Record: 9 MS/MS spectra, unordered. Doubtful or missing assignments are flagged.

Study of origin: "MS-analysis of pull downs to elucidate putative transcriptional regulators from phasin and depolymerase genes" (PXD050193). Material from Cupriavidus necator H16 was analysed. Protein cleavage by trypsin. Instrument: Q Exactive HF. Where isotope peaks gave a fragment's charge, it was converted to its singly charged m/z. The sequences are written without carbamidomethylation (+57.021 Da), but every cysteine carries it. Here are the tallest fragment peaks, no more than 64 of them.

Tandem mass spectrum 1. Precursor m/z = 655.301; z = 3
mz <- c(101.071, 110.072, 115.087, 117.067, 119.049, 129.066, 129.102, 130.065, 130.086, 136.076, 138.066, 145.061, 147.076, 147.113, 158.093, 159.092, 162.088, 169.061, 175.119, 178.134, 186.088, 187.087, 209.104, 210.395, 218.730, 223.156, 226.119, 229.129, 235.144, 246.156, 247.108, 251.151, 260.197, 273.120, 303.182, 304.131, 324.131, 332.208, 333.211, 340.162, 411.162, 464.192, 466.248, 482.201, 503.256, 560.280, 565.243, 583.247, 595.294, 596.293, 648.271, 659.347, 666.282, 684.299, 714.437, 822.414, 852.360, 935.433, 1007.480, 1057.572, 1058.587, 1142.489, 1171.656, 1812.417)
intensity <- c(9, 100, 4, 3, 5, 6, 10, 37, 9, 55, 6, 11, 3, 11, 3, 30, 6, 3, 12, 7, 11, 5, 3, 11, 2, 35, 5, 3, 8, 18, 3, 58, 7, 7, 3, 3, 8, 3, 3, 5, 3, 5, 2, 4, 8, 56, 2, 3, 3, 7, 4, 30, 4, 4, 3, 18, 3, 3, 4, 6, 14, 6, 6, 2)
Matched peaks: no assignments
Matches: no peptide assigned

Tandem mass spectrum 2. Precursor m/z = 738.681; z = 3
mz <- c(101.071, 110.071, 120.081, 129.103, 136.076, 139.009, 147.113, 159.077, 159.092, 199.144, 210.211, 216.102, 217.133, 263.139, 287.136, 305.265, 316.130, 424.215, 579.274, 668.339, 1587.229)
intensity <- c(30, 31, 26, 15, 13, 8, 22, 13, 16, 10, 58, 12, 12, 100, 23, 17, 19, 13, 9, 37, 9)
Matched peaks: 147.113 y(1); 424.215 y(4); 668.339 y(6); 159.077 b(2); 287.136 b(3); 129.103 y(1)-18; 101.071 Imm-Q; 120.081 Imm-F; 136.076 Imm-Y
Matches:
1. TGQVDINGGPFNM[Oxidation]QAPFGGYK (confidence 0.90)
Calculated monoisotopic mass: 2213.0212 Da
Protein: Aldehyde dehydrogenase family protein (H16_A1919, Q0KAF1)
Protein positions: 428-448

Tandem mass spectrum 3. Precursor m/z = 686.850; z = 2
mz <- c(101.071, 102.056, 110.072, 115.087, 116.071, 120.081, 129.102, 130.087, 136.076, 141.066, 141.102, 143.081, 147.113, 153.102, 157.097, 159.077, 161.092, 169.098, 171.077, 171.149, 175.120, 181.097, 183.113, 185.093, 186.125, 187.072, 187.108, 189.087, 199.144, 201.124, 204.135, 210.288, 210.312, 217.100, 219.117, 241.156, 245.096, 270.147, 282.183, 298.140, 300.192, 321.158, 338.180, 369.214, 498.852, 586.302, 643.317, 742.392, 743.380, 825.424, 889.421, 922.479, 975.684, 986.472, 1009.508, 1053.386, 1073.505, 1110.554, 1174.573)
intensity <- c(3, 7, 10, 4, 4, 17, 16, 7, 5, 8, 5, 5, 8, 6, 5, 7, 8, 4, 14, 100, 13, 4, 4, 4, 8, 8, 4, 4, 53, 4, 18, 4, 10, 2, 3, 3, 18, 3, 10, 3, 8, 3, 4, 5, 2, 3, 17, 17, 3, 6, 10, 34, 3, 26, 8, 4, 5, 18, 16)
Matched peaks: no assignments
Matches: no confident match

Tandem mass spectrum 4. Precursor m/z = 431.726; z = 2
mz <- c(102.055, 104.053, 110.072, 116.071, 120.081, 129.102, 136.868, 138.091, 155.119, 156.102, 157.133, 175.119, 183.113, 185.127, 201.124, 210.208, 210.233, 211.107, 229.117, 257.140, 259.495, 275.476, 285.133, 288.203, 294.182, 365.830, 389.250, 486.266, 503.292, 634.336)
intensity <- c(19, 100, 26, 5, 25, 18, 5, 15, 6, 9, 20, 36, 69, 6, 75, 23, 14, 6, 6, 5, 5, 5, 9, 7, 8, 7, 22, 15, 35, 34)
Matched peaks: 175.119 y(1); 288.203 y(2); 389.250 y(3); 503.292 y(4); 634.336 y(5); 229.117 b(2); 486.266 y(4)-17; 211.107 b(2)-18; 102.055 a(1); 201.124 a(2); 104.053 Imm-M
Matches:
1. EVMNTIR (confidence 0.90)
Calculated monoisotopic mass: 861.4378 Da
Protein: Cell division protein FtsZ (ftsZ, Q0K6M9)
Protein positions: 277-283

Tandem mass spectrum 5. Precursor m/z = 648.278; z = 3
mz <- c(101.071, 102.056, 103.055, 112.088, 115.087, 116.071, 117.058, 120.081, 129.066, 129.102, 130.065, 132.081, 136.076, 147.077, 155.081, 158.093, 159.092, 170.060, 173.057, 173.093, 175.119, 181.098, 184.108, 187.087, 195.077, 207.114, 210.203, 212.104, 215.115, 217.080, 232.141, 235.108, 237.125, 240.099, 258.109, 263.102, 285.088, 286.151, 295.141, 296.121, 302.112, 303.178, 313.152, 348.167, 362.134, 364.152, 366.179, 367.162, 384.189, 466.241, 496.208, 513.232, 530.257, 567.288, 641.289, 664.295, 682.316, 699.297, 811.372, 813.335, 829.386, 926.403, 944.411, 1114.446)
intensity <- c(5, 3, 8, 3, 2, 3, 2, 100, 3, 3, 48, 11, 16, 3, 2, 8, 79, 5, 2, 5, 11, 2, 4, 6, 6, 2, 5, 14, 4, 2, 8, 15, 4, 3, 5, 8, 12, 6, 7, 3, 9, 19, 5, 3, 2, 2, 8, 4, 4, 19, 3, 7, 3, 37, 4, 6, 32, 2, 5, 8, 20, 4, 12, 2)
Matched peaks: no assignments
Matches: unassigned

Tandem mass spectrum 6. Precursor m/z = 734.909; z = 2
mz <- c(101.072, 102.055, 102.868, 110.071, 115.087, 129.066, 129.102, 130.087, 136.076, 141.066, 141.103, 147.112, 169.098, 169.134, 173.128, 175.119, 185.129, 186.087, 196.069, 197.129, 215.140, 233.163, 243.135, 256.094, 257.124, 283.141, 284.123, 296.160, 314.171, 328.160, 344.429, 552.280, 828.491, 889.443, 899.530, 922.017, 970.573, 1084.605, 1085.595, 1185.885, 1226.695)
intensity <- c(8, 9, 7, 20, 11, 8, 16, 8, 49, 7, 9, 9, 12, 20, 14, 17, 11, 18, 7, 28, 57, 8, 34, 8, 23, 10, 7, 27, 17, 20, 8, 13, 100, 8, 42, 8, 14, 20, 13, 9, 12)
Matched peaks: 175.119 y(1); 828.491 y(8); 899.530 y(9); 970.573 y(10); 1084.605 y(11); 1226.695 y(13); 243.135 b(2); 314.171 b(3); 296.160 b(3)-18; 552.280 b(6)-18; 102.055 a(1); 215.140 a(2); 141.103 internal-AP-28; 169.098 internal-AP; 169.134 internal-PV-28; 185.129 internal-IA; 186.087 internal-AN; 197.129 internal-PV; 257.124 internal-AAN; 328.160 internal-AANA
Matches:
1. EIAANAAPVSVAISR (confidence 0.99)
Calculated monoisotopic mass: 1467.8045 Da
Protein: Enoyl-CoA hydratase (H16_B0756, Q0K371)
Protein positions: 209-223

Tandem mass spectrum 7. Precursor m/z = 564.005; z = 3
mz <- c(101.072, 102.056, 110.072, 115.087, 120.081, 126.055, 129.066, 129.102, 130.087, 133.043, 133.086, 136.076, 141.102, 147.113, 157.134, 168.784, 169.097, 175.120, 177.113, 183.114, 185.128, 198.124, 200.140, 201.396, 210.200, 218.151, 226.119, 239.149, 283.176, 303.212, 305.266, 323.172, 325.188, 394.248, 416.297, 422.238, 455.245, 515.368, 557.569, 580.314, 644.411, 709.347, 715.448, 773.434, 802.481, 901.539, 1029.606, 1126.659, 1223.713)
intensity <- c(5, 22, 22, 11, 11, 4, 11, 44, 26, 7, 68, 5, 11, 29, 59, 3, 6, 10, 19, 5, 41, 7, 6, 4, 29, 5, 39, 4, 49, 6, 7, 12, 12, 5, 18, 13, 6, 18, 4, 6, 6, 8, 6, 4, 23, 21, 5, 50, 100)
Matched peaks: no assignments
Matches: no peptide assigned

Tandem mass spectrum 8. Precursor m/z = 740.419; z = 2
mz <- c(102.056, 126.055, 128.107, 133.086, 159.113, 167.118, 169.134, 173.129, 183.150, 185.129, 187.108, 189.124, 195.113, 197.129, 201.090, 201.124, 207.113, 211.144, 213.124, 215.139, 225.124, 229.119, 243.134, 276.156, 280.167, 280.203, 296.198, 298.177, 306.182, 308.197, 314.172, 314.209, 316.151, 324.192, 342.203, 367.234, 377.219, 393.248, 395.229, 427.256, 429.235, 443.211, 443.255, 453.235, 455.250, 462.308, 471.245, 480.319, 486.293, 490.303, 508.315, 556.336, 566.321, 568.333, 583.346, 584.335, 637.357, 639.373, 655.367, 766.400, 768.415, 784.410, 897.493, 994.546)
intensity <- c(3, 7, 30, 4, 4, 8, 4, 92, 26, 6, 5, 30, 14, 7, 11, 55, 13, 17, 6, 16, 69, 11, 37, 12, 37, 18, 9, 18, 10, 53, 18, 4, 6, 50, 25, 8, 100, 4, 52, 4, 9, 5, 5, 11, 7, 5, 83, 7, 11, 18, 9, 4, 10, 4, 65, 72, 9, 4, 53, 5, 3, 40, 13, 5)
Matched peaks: no assignments
Matches: unassigned

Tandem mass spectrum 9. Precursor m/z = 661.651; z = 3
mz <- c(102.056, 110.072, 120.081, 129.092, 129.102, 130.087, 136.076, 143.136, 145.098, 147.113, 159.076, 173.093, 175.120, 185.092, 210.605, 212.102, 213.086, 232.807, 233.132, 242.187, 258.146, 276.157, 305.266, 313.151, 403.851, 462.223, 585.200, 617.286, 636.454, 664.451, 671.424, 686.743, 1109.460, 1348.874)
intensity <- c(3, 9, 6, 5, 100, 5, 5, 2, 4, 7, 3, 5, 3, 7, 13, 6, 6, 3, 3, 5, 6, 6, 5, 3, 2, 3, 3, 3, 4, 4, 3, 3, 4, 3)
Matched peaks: no assignments
Matches: none found